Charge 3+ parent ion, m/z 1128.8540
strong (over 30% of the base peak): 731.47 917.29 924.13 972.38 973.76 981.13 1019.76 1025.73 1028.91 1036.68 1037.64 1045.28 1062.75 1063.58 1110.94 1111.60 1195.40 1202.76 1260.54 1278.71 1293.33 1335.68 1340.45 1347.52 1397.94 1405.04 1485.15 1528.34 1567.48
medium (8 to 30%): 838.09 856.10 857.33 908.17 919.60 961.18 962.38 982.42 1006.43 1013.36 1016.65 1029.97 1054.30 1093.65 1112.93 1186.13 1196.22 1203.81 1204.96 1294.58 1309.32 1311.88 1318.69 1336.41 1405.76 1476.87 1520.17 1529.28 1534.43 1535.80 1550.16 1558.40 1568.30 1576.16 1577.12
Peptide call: EAESC(pam)DC(cam)LQGFQIC(cam)HSLGGGTGSGMGTLLISK
P(correct): 0.70
Assigned peaks:
| m/z | ion |
|---|---|
| 731.47 | y7 |
| 917.29 | y19^2 |
| 919.60 | y9 |
| 973.76 | y20^2 |
| 1006.43 | y10 |
| 1016.65 | b17-18^2 |
| 1025.73 | b17^2 |
| 1037.64 | y21^2 |
| 1054.30 | b18^2 |
| 1110.94 | b20^2 or y22^2 |
| 1260.54 | y25^2 |
| 1278.71 | y14 |
| 1318.69 | y15-17 or b25-18^2 |
| 1335.68 | y15 |
| 1340.45 | y26^2 |
| 1397.94 | y27^2 |
| 1485.15 | y28^2 |
| 1528.34 | y29^2 |
| 1535.80 | y17 |
| 1576.16 | b30^2 |

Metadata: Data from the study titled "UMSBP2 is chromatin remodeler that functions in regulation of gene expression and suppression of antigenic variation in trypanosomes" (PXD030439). The sample comes from Trypanosoma brucei. The sample: material: cell lysate; treatment: affinity pull-down with TbUMSBP2 bait; extract: high-salt eluate, SDS-PAGE gel band, tryptic digest. Digestion: trypsin. These are CID spectra acquired on LTQ Orbitrap. Fragments were measured at unit resolution, so match them within 0.5 m/z.